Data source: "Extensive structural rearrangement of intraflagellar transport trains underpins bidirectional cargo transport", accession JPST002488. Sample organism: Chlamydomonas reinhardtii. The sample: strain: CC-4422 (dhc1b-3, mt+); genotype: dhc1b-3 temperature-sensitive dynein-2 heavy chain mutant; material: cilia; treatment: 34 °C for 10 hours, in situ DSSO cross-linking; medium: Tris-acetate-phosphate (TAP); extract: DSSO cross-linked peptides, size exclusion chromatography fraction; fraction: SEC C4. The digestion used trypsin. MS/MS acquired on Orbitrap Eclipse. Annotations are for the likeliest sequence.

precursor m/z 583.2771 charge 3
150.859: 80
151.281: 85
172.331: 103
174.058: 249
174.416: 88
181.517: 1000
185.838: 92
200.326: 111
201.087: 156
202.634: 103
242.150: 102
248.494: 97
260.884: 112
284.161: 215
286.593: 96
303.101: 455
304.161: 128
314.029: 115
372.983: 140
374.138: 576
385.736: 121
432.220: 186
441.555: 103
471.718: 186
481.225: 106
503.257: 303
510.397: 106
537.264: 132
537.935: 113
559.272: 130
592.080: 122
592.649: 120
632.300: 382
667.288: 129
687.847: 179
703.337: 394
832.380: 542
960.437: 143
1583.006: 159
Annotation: 374.14 [b3+] | 832.38 [y7+] | 303.10 [b2+] | 703.34 [y6+] | 632.30 [y5+] | 503.26 [y4+] | 174.06 [b1+] | 471.72 [y8-H2O++] | 432.22 [y3+] | 687.85 [y12++] | 201.09 [internal-EA] | 960.44 [y8+] | 537.26 [y9++] | 304.16 [y2+] | 242.15 [internal-LQ]
First choice: (+42.01)-MEAISTLQEAEAQER
Match probability: 99%
Modifications: acetylation on the N-terminus
Precursor mass error: +0.0 ppm
Intensity explained: 53%
Backbone bonds with an ion: 11 of 14
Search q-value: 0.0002
Measured neutral mass: 1746.809 Da
Order not fixed by the main ion series: I4-T6, E14-R15